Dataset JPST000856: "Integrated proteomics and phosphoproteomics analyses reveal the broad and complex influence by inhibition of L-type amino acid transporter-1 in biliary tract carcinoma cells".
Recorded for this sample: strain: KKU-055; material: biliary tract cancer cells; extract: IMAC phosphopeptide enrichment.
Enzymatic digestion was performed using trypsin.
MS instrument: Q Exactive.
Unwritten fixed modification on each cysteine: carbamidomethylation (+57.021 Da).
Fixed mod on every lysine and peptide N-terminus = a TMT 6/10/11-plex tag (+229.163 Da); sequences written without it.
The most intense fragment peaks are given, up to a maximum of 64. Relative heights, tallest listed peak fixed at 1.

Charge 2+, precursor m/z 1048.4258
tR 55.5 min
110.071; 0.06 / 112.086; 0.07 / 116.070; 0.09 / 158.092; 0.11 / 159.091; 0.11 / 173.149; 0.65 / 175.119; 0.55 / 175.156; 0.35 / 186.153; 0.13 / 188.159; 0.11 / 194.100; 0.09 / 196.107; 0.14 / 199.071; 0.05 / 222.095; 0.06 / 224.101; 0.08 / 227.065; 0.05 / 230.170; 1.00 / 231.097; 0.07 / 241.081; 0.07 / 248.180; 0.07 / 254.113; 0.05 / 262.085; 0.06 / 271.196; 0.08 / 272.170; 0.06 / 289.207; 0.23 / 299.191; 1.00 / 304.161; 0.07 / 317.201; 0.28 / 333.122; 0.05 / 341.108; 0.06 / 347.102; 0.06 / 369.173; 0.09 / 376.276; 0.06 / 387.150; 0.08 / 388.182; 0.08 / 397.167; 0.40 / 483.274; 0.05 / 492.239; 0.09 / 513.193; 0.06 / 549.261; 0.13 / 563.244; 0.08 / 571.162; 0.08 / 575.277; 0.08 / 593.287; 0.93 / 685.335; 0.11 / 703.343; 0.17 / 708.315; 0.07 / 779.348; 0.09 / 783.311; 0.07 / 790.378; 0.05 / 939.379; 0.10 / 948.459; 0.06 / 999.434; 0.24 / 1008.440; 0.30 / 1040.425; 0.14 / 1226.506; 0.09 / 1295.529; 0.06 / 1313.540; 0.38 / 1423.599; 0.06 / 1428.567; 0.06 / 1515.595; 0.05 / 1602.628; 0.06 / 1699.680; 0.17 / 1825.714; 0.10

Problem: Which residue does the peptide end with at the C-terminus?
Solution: Arginine, written R.

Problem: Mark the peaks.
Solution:
175.119 y1
304.161 y2
492.239 y4
593.287 y5
708.315 y6
779.348 y7
939.379 y8
1040.425 y9
1226.506 y10
1313.540 y11
1428.567 y12
1515.595 y13
1602.628 y14
1699.680 y15
397.167 b1
783.311 b5
158.092 y1-NH3
388.182 y3-NH3
575.277 y5-H2O
1295.529 y11-H2O
483.274 b3-H3PO4
563.244 b3-H2O
685.335 b5-H3PO4
369.173 a1
999.434 p-H3PO4^2
231.097 internal-TE
262.085 internal-TC
333.122 internal-TCA
347.102 internal-CAD
387.150 internal-PSSD
112.086 imm. R-NH3
159.091 imm. W
230.170 cleaved tag

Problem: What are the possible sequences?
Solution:
1) S[Phospho]PSSDSWTCADTSTER: 0.99

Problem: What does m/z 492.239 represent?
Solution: m/z 492.239 is due to y4, that is, the last 4 residues (STER), charge 1+.

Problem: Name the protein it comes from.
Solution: ADP-ribosylation factor GTPase-activating protein 1 (ARFGAP1, Q8N6T3), residues 343 to 358.

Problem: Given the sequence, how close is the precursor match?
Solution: Calculated m/z 1048.4275 implies an error of -1.6 ppm.

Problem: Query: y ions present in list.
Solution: y1, y2, y4, y5, y6, y7, y8, y9, y10, y11, y12, y13, y14 and y15.